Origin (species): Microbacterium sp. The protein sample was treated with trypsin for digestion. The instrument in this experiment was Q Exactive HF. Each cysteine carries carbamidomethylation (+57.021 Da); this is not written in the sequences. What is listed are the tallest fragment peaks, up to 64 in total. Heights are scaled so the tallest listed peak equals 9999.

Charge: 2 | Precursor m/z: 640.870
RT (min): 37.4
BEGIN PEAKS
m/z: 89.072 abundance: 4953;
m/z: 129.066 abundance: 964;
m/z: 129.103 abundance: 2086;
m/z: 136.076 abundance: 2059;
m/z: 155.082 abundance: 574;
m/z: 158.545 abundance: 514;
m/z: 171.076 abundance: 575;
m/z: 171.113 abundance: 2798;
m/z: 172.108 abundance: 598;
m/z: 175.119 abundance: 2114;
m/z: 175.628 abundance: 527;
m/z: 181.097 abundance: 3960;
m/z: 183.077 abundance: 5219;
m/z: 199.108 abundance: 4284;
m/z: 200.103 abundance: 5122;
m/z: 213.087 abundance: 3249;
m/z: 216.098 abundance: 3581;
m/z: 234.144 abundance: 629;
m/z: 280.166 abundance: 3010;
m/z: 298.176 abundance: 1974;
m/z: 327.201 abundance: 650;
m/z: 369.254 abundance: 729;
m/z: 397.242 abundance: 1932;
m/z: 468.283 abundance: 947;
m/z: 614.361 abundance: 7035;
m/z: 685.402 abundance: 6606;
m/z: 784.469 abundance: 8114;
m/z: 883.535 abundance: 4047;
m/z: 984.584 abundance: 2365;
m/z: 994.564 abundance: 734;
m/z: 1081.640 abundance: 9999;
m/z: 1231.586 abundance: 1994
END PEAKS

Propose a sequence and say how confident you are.
#1 AQPTVVAPIASAR - 99%

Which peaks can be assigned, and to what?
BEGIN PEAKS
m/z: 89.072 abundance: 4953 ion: none;
m/z: 129.066 abundance: 964 ion: none;
m/z: 129.103 abundance: 2086 ion: none;
m/z: 136.076 abundance: 2059 ion: none;
m/z: 155.082 abundance: 574 ion: none;
m/z: 158.545 abundance: 514 ion: none;
m/z: 171.076 abundance: 575 ion: none;
m/z: 171.113 abundance: 2798 ion: internal VA;
m/z: 172.108 abundance: 598 ion: a2;
m/z: 175.119 abundance: 2114 ion: y1;
m/z: 175.628 abundance: 527 ion: none;
m/z: 181.097 abundance: 3960 ion: internal PT-18;
m/z: 183.077 abundance: 5219 ion: b2-17;
m/z: 199.108 abundance: 4284 ion: internal PT;
m/z: 200.103 abundance: 5122 ion: b2;
m/z: 213.087 abundance: 3249 ion: none;
m/z: 216.098 abundance: 3581 ion: none;
m/z: 234.144 abundance: 629 ion: none;
m/z: 280.166 abundance: 3010 ion: internal PTV-18;
m/z: 298.176 abundance: 1974 ion: internal PTV;
m/z: 327.201 abundance: 650 ion: none;
m/z: 369.254 abundance: 729 ion: none;
m/z: 397.242 abundance: 1932 ion: internal PTVV;
m/z: 468.283 abundance: 947 ion: internal PTVVA;
m/z: 614.361 abundance: 7035 ion: y6;
m/z: 685.402 abundance: 6606 ion: y7;
m/z: 784.469 abundance: 8114 ion: y8;
m/z: 883.535 abundance: 4047 ion: y9;
m/z: 984.584 abundance: 2365 ion: y10;
m/z: 994.564 abundance: 734 ion: none;
m/z: 1081.640 abundance: 9999 ion: y11;
m/z: 1231.586 abundance: 1994 ion: none
END PEAKS

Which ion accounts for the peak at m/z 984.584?
m/z 984.584 is labelled y10, which refers to the last 10 residues (TVVAPIASAR), charge 1+.

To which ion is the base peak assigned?
The ion observed at m/z 1081.640 is y11. It represents the last 11 residues (PTVVAPIASAR), charge 1+.

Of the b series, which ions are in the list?
b2.